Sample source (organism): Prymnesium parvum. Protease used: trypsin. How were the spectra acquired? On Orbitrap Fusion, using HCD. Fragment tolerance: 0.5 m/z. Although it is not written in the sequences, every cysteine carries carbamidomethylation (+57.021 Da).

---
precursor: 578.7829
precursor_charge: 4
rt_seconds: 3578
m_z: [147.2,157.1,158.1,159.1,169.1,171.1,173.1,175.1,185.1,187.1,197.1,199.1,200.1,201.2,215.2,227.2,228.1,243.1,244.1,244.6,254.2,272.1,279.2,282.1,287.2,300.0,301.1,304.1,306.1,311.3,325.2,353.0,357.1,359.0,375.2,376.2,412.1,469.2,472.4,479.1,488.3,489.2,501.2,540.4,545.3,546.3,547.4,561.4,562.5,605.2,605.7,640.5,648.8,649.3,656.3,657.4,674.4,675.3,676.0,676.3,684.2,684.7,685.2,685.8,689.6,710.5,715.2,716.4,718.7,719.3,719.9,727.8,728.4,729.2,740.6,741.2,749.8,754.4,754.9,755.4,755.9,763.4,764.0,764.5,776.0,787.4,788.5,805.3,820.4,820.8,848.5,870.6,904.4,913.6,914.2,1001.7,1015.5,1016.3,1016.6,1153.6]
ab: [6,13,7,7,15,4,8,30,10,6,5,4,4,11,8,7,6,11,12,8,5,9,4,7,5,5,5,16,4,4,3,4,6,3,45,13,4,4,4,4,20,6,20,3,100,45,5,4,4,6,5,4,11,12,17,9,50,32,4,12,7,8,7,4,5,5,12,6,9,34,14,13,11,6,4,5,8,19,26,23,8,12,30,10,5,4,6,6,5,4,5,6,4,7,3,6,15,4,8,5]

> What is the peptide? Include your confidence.
SRPTTGDNSVHGSASALEGLAER (confident)

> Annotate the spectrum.
545.3 (y5) | 674.4 (y6) | 375.2 (y3) | 546.3 (y5 isotope) | 175.1 (y1) | 488.3 (y4) | 754.4 (b16-H2O++) | 656.3 (y6-H2O) | 304.1 (y2) | 1015.5 (b10) | 157.1 (y1-H2O) | 727.8 (b15++) | 376.2 (y3 isotope) | 244.1 (b2) | 715.2 (b7) | 763.4 (b16++) | 648.8 (b13++) | 272.1 (b5++) | 657.4 (y6-H2O isotope) | 489.2 (y4 isotope) | 716.4 (b7 isotope) | 287.2 (y2-NH3) | 787.4 (y7)

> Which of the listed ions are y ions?
y1, y2, y3, y4, y5, y6 and y7.

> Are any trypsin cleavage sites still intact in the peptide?
No missed sites.

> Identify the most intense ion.
The signal at m/z 545.3 is annotated y5: the last 5 residues (GLAER), charge 1+.